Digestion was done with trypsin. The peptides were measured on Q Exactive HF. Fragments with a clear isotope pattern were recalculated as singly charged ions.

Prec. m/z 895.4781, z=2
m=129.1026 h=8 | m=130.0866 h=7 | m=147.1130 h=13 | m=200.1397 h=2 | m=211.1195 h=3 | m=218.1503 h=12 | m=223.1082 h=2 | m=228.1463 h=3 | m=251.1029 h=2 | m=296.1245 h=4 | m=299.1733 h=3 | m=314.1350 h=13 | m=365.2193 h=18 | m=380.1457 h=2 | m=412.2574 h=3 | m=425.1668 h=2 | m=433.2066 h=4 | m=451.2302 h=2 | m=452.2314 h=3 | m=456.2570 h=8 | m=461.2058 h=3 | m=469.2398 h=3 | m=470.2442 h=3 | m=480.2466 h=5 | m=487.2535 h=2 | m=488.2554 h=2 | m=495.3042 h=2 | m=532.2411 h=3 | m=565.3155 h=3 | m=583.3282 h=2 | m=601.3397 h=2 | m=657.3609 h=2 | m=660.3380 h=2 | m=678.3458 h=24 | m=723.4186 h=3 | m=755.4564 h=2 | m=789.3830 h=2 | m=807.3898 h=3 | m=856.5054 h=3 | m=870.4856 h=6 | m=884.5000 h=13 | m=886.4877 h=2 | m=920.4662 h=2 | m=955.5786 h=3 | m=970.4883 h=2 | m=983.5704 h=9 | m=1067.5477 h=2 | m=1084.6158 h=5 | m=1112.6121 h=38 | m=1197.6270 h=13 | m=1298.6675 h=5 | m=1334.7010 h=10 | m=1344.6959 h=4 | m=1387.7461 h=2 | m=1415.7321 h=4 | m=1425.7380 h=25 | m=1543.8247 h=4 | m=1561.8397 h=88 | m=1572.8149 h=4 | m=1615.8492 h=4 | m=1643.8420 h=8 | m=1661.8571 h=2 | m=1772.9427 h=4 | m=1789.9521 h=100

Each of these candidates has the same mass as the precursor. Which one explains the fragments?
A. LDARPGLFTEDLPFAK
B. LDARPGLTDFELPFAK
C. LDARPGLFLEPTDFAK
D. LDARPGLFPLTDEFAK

LDARPGLFLEPTDFAK (C).

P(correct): 99%
Ion assignments:
mz,ion
129.1026,y1-H2O
130.0866,y1-NH3
147.1130,y1
200.1397,y2-H2O
218.1503,y2
228.1463,int(AR)
296.1245,int(PTD-H2O)
314.1350,int(PTD)
365.2193,y3
452.2314,y8-NH3^2
456.2570,b4
461.2058,int(PTDF)
480.2466,y4
487.2535,int(FLEP)
532.2411,int(PTDFA)
657.3609,int(PGLFLE)
660.3380,y6-H2O
678.3458,y6
723.4186,b7
789.3830,y7-H2O
807.3898,y7
870.4856,b8
920.4662,y8
955.5786,a9
983.5704,b9
1067.5477,y9
1084.6158,a10
1112.6121,b10
1334.7010,y12
1425.7380,b13
1543.8247,y14-H2O
1561.8397,y14
1572.8149,b14
1615.8492,a15
1643.8420,b15
1789.9521,prec